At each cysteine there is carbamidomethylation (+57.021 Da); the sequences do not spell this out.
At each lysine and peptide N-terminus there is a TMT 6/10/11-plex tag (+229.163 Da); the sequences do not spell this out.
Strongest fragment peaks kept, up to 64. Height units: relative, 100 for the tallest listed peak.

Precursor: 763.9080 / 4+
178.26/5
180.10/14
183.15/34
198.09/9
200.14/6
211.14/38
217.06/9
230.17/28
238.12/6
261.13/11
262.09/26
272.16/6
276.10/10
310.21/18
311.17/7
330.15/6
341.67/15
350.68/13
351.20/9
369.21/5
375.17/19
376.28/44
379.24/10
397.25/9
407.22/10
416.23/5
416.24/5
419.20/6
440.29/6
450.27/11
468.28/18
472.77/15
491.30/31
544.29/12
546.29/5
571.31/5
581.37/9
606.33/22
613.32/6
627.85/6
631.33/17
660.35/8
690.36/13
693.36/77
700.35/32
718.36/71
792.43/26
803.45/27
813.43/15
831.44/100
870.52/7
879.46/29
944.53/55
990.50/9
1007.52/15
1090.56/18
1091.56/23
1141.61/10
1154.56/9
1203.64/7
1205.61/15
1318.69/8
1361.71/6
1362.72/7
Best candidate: GEQSSIIM[Oxidation]NIPLVSAIM[Oxidation]QSVSDDK, 99%
Modifications: oxidation on M8 and oxidation on M17; Chemical formula: C124[13C]8H224N30[15N]2O45S2; Theoretical neutral mass: 3051.5874 Da; Matched intensity: 83%; Bonds covered: 17 of 23; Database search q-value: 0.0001; Protein match: IMP dehydrogenase (Dhaf_3214, B8G1I1); Organism: Desulfitobacterium hafniense
Explained peaks: {"183.15": "IP-CO internal", "211.14": "IP internal", "230.17": "tag ion", "261.13": "IM[Oxidation] internal", "262.09": "M[Oxidation]N internal", "272.16": "SAI internal", "276.10": "M[Oxidation]Q internal", "310.21": "PLV internal", "375.17": "IM[Oxidation]N internal", "376.28": "y1", "397.25": "PLVS internal", "416.24": "b2", "419.20": "SAIM[Oxidation] internal", "468.28": "PLVSA internal", "491.30": "y2", "544.29": "b3", "581.37": "PLVSAI internal", "606.33": "y3", "613.32": "b4-H2O", "631.33": "b4", "690.36": "a5", "693.36": "y4", "700.35": "b5-H2O", "718.36": "b5", "792.43": "y5", "803.45": "a6", "813.43": "b6-H2O", "831.44": "b6", "879.46": "y6", "944.53": "b7", "990.50": "y7-NH3", "1007.52": "y7", "1090.56": "y8-CH4SO", "1091.56": "b8", "1141.61": "b9-CH4SO", "1154.56": "y8", "1203.64": "y9-CH4SO", "1205.61": "b9", "1318.69": "b10", "1361.71": "y11-CH4SO", "1362.72": "y11-CH4SO isotope"}

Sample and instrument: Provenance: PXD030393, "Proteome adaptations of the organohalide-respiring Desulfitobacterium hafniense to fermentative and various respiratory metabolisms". organism=Desulfitobacterium hafniense DCB-2. Sample details: strain: DCB-2; material: cells; extract: OFF-Gel peptide fraction; fraction: 01. Proteins were proteolysed with trypsin. Instrument: Orbitrap Fusion Lumos, HCD.